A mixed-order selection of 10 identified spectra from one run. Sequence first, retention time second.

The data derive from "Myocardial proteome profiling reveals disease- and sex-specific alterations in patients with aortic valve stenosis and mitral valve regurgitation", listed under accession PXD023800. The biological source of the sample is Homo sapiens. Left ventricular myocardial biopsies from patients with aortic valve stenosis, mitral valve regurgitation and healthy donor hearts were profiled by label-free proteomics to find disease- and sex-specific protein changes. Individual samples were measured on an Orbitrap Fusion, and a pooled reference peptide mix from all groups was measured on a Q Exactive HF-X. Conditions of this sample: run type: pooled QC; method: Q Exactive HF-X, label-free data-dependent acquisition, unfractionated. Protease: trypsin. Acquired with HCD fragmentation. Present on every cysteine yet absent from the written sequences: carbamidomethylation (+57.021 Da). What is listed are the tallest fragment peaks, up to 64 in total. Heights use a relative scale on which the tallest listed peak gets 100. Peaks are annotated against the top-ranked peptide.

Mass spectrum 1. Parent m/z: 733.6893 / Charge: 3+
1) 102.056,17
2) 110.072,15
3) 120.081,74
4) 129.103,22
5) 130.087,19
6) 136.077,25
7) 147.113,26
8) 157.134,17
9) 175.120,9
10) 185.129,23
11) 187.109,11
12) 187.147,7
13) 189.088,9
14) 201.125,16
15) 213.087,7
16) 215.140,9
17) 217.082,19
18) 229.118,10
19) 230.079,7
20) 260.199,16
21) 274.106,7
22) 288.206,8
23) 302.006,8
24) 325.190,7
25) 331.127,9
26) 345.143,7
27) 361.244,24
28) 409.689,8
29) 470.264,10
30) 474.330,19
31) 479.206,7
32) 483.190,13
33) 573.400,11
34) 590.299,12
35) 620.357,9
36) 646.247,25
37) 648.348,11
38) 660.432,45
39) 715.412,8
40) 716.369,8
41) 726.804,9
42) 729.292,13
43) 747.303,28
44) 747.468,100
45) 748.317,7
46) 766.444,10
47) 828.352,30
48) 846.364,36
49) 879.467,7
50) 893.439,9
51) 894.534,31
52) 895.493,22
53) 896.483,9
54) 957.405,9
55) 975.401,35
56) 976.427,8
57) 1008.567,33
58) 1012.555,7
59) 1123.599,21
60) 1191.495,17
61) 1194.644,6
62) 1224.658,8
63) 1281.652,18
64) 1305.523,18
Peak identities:
747.47,y7
120.08,immonium F
660.43,y6
846.36,b7
975.40,b8
1008.57,y9
894.53,y8
828.35,b7-H2O
747.30,b6
147.11,y1
646.25,b5
136.08,immonium Y
361.24,y3
129.10,y1-H2O
1123.60,y10
474.33,y4
217.08,b2
130.09,y1-NH3
1305.52,b11
102.06,immonium E
1191.50,b10
201.13,internal TV
260.20,y2
110.07,immonium H
483.19,b4
729.29,b6-H2O
573.40,y5
187.11,internal SV
229.12,internal VE
726.80,b12²⁺
331.13,internal TDN
189.09,a2
215.14,internal LT
957.41,b8-H2O
1224.66,y11
230.08,internal DN
479.21,b8-H2O²⁺
Shortlist:
  TDEHYTVETDNFSSVLTIK	99%
tR = 167.2 min

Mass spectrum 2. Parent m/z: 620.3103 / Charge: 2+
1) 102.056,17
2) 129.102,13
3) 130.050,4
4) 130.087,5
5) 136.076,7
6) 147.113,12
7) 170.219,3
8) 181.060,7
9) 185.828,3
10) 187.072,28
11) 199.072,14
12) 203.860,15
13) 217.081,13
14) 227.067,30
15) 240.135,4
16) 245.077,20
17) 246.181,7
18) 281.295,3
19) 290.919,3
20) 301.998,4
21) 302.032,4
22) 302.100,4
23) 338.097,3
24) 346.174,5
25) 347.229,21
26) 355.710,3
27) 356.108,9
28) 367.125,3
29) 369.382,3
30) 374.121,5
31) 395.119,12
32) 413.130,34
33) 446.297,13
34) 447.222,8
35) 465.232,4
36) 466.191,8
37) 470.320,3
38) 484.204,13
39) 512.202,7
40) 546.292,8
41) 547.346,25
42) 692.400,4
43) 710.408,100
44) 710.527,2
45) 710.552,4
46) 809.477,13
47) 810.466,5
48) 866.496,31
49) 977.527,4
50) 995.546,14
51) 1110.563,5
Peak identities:
710.41,y6
413.13,b4-H2O
866.50,y8
227.07,b2-H2O
187.07,internal EG
547.35,y5
347.23,y3
245.08,b2
102.06,a1
995.55,y9
446.30,y4
129.10,y1-H2O
217.08,a2
809.48,y7
147.11,y1
356.11,b3-H2O
246.18,y2
136.08,immonium Y
512.20,b5-H2O
130.09,y1-NH3
1110.56,y10
374.12,b3
692.40,y6-H2O
302.10,internal DEG
977.53,y9-H2O
465.23,internal YTVT
355.71,y6²⁺
Shortlist:
  EDEGVYTVTVK	99%
tR = 86.7 min

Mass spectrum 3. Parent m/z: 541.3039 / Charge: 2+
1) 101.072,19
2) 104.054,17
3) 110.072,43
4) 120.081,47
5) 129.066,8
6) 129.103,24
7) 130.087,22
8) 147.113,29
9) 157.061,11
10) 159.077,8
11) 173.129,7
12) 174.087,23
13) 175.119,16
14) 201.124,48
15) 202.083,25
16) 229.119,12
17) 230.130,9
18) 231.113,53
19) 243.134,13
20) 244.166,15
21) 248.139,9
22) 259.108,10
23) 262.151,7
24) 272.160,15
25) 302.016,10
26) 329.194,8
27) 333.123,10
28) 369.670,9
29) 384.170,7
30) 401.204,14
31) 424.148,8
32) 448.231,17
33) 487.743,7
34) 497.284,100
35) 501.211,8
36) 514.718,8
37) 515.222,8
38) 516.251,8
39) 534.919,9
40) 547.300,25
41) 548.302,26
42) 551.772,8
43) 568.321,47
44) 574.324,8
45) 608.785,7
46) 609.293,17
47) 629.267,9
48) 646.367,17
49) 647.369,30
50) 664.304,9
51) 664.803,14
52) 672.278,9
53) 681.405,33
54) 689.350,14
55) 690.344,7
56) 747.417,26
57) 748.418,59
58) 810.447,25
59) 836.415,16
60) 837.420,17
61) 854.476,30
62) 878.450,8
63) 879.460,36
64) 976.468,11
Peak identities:
497.28,y5
568.32,y6
681.41,y7
810.45,y8
175.12,y1
272.16,b3
244.17,a3
401.20,b4
329.19,y3
159.08,b2
Shortlist:
  TGLELAPAPGR	99%
tR = 88.3 min

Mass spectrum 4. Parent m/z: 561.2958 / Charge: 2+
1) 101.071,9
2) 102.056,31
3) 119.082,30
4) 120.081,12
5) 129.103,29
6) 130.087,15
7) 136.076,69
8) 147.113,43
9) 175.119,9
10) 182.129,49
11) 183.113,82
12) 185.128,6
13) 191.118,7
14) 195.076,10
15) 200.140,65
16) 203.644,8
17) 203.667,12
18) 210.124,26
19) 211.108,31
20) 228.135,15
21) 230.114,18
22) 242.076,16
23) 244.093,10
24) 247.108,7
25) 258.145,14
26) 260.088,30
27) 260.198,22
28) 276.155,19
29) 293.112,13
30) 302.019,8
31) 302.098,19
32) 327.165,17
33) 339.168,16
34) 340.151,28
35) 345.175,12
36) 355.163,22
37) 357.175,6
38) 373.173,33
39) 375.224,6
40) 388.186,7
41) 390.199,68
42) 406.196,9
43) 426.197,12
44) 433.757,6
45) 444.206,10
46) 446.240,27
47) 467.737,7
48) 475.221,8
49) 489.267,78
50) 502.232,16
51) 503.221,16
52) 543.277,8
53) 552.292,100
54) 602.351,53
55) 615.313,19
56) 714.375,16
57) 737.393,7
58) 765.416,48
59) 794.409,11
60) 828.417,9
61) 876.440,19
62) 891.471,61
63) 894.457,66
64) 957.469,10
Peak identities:
552.29,precursor-H2O²⁺
489.27,y4
136.08,immonium Y
390.20,y3
894.46,y7
200.14,a2
602.35,y5
765.42,y6
147.11,y1
373.17,y3-NH3
102.06,immonium E
211.11,b2-NH3
129.10,y1-H2O
340.15,b3-NH3
210.12,b2-H2O
276.16,y2
876.44,y7-H2O
615.31,b5-H2O
502.23,b4-H2O
339.17,b3-H2O
130.09,y1-NH3
228.14,b2
258.15,y2-H2O
293.11,internal EY
244.09,internal NE
957.47,b8-H2O
101.07,a1
406.20,internal EYL
388.19,internal EYL-H2O
357.18,b3
Shortlist:
  QVEYLVNEK	99%
tR = 62.8 min

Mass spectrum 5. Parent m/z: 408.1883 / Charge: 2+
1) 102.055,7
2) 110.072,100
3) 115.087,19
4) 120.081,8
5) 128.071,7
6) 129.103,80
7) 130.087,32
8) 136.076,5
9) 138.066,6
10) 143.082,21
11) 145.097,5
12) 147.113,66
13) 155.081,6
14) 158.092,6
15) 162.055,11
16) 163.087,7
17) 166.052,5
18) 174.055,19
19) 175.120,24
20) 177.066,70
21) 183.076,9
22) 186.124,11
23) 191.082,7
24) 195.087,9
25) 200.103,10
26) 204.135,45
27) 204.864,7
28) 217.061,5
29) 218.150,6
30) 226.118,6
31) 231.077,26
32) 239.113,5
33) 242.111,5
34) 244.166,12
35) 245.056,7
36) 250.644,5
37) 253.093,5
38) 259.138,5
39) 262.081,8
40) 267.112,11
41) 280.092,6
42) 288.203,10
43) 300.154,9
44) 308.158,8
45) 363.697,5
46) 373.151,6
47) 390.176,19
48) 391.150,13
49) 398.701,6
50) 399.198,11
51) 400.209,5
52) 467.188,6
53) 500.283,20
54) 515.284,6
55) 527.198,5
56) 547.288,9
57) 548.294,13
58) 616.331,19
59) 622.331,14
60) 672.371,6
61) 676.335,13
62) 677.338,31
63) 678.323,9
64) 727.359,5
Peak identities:
110.07,immonium H
129.10,y1-H2O
147.11,y1
130.09,y1-NH3
218.15,y2
467.19,b4
253.09,b2
Shortlist:
  HDDVMAK	99%
tR = 4.5 min

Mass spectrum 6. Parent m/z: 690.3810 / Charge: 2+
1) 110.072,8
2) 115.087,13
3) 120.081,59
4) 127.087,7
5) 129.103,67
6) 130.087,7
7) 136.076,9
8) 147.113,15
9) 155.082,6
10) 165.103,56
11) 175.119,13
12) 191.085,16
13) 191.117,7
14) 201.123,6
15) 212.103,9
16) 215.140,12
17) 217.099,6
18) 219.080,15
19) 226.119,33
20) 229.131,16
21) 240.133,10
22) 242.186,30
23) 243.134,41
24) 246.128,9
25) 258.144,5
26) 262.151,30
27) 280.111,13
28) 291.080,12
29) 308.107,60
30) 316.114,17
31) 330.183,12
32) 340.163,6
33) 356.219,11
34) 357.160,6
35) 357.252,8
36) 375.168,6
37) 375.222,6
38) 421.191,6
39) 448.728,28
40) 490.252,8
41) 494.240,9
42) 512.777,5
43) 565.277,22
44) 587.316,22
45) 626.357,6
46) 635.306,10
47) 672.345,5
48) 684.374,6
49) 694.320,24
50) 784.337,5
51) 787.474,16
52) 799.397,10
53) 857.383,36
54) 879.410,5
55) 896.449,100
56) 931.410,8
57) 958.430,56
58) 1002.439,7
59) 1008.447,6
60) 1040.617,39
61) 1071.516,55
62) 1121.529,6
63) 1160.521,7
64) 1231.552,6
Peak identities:
896.45,y8
243.13,b2
262.15,y2
448.73,y8²⁺
587.32,y5
175.12,y1
215.14,a2
356.22,b3
635.31,internal PPDIPD
799.40,y7
512.78,y9²⁺
Shortlist:
  LELKPPDIPDSR	99%
Apparently also in the isolation window: FCLTYEASMTR/2 at m/z 689.81, with b2 308.11, b3 421.19, y4 494.24, y5 565.28, y6 694.32, y7 857.38, y8 958.43, y9 1071.52, y10 1231.55
tR = 122.1 min

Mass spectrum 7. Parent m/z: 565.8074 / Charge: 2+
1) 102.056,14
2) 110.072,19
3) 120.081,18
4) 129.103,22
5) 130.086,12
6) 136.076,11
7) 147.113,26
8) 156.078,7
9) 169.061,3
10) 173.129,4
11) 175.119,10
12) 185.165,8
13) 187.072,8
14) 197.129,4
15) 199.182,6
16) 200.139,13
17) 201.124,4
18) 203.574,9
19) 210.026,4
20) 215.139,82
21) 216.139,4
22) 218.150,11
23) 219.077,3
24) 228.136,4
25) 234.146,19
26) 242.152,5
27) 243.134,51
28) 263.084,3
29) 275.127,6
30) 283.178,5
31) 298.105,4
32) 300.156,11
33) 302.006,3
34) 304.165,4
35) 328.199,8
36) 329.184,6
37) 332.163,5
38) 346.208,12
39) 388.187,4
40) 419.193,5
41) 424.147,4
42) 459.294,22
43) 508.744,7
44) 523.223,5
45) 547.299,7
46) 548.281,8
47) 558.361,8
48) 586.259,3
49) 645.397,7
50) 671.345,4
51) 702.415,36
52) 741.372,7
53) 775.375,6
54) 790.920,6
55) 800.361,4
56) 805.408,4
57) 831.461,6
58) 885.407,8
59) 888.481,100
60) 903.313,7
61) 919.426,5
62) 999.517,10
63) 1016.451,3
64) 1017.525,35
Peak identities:
888.48,y9
215.14,a2
243.13,b2
702.42,y7
1017.53,y10
147.11,y1
129.10,y1-H2O
459.29,y4
102.06,immonium E
200.14,y2-H2O
346.21,y3
130.09,y1-NH3
300.16,b3
218.15,y2
999.52,y10-H2O
558.36,y5
328.20,y3-H2O
187.07,internal EG
645.40,y6
831.46,y8
329.18,y3-NH3
242.15,internal LQ
201.12,y2-NH3
169.06,internal EG-H2O
Shortlist:
  IEGEGSVLQAK	99%
tR = 57.7 min

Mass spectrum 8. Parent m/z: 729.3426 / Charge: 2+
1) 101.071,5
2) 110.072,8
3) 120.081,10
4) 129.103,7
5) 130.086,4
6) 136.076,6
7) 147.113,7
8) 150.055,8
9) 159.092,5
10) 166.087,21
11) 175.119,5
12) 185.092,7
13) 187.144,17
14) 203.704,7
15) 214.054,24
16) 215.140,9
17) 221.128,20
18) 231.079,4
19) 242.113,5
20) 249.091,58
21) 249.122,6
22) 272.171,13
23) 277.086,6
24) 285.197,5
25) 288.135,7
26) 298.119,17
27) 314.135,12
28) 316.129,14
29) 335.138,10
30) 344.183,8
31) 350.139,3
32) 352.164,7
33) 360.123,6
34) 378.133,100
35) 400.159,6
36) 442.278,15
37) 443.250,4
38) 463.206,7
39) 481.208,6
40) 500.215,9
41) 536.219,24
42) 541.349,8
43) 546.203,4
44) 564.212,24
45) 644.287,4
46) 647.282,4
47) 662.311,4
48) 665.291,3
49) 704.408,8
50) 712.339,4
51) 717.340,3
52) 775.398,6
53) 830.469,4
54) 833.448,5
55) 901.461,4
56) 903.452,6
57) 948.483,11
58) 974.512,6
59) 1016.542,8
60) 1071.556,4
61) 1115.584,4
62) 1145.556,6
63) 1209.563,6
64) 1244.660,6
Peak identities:
221.13,a2
442.28,y4
272.17,y2
948.48,y8
120.08,immonium F
704.41,y6
541.35,y5
1209.56,y10
1145.56,y10-CH4SO
136.08,immonium Y
249.12,b2
833.45,y7
175.12,y1
Shortlist:
  TFNM[Oxidation]DEYVGLPR	99%
Apparently also in the isolation window: TIEVLQLQDQGSK/2 at m/z 729.89, with y1 147.11, b2 215.14, b3 344.18, b4 443.25, y6 662.31, y7 775.40, y8 903.45, y9 1016.54
tR = 120.5 min

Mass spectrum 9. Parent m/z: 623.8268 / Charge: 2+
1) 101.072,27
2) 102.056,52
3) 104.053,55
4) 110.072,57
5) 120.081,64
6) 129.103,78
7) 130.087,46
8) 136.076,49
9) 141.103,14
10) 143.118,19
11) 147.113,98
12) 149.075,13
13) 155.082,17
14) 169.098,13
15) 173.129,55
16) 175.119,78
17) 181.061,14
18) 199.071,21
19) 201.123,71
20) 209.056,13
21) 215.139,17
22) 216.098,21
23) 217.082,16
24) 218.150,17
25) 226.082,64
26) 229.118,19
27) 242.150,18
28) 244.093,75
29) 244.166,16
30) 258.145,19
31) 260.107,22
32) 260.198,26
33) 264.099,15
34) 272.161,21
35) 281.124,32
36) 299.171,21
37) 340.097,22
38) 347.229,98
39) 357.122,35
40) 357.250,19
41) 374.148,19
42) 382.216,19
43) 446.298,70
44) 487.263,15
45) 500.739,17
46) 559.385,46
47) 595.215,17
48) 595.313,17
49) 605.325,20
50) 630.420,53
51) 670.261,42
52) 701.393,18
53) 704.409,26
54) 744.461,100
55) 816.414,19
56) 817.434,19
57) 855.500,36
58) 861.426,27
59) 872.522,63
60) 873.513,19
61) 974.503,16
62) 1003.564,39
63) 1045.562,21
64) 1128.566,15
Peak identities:
744.46,y7
147.11,y1
347.23,y3
129.10,y1-H2O
244.09,b2
201.12,internal SI
446.30,y4
226.08,b2-H2O
872.52,y8
173.13,internal SI-CO
104.05,immonium M
630.42,y6
102.06,a1
559.39,y5
130.09,y1-NH3
670.26,b6-H2O
1003.56,y9
855.50,y8-NH3
357.12,b3-H2O
101.07,immonium Q
260.20,y2
260.11,internal MQ
216.10,a2
299.17,internal NAI
374.15,internal NMQ
Shortlist:
  ENMQNAIVSIK	99%
tR = 97.1 min

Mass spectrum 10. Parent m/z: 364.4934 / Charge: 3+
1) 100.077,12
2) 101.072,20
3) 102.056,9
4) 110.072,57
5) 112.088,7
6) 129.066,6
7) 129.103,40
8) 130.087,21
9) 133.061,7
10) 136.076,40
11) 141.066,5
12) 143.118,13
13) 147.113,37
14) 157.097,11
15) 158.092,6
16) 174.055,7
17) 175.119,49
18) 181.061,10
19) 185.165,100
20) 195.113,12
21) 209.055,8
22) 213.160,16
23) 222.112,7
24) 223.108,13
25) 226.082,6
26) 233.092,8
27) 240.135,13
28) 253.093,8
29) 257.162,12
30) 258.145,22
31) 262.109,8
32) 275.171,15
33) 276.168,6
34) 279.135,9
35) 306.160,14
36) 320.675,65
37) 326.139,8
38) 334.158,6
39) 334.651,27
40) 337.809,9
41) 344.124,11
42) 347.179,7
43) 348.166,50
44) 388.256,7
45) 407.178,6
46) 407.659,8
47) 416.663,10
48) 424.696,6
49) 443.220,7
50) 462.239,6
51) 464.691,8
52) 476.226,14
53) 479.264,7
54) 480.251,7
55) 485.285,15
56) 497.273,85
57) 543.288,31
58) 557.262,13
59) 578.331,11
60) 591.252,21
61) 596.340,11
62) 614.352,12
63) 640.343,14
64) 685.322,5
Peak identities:
110.07,immonium H
175.12,y1
136.08,immonium Y
334.65,y5-NH3²⁺
101.07,immonium Q
306.16,y2
557.26,y4
279.14,y4²⁺
102.06,a1
443.22,y3
112.09,immonium R-NH3
222.11,y3²⁺
226.08,b2-H2O
424.70,y6²⁺
158.09,y1-NH3
685.32,y5
Shortlist:
  ENYQNHMR	99%
tR = 10.1 min